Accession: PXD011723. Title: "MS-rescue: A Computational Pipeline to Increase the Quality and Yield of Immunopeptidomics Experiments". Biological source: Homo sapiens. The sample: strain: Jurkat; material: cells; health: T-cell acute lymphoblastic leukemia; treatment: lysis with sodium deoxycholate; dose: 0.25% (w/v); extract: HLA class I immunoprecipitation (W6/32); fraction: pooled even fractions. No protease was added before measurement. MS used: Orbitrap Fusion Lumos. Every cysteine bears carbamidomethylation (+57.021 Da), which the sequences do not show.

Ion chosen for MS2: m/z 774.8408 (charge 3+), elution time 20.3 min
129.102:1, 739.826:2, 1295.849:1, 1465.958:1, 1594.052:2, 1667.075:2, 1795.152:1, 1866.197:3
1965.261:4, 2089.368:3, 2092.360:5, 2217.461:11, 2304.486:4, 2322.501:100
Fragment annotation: 2322.501 = parent, 2217.461 = b21, 1965.261 = y19, 1866.197 = y18, 2089.368 = b20, 1667.075 = y16, 1594.052 = b15, 1795.152 = y17, 1465.958 = b14, 1295.849 = b12
Match: TKKVAKSPKKAKVAKPKKAAKS
Probability: 0.90
Other candidates: none found
Chemical formula: C105H196N32O26
Precursor mass error: +0.3 ppm
Share of listed intensity explained: 92%
Organism: Homo sapiens
Order not fixed by the main ion series: T1-K3, S7-K12, V13-A14, P16-A20